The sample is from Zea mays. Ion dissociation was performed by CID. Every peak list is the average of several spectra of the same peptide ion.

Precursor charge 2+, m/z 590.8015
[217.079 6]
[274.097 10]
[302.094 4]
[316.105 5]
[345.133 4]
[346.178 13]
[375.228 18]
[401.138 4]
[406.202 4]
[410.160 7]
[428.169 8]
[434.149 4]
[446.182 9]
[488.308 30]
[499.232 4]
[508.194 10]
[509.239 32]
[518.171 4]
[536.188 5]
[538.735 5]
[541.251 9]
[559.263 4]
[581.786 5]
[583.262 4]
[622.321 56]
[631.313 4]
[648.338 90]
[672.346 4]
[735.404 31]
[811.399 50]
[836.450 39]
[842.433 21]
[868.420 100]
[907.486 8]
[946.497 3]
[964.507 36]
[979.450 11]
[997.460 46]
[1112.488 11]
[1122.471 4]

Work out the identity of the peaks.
{"217.08": "b2", "274.10": "b3", "345.13": "b4", "346.18": "y4", "428.17": "b5-H2O", "446.18": "b5", "509.24": "y5", "541.25": "b6-H2O", "559.26": "b6", "581.79": "p-H2O++", "622.32": "y6", "672.35": "b7", "735.40": "y7", "836.45": "y8", "907.49": "y9", "946.50": "y10-H2O", "964.51": "y10"}

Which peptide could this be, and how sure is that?
SEGATILYGGGR (confident)

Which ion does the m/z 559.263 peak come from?
For m/z 559.263, the assignment is b6: the first 6 residues (SEGATI), charge 1+.

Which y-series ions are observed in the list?
y4, y5, y6, y7, y8, y9 and y10.